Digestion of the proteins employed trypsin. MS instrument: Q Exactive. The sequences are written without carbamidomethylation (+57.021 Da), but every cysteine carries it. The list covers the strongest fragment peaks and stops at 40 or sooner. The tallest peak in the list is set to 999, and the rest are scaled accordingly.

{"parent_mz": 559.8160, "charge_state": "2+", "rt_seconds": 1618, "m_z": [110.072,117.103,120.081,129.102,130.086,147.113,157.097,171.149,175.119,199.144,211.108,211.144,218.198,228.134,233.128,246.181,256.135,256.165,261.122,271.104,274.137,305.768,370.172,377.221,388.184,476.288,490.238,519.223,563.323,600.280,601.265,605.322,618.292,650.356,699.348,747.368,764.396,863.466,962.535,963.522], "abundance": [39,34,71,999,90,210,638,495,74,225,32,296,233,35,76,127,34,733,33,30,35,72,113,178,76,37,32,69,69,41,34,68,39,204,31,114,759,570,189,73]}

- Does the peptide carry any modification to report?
  The answer is no.

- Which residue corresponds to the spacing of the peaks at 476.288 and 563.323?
  A residue mass of 87.032, that of serine (S), matches the observed gap of 87.035.

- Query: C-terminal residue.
  K = lysine.

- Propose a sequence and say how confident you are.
  GVVVNSSVMVK
How sure: very strong

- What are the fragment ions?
  y1 = 147.113; y2 = 246.181; y3 = 377.221; y4 = 476.288; y5 = 563.323; y6 = 650.356; y7 = 764.396; y8 = 863.466; y9 = 962.535; b2 = 157.097; b3 = 256.165; y1-NH3 = 130.086; y7-NH3 = 747.368; a2 = 129.102; int. VV-CO = 171.149; int. VV = 199.144; int. VNSS = 388.184

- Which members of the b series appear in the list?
  b2 and b3.

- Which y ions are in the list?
  y1, y2, y3, y4, y5, y6, y7, y8 and y9.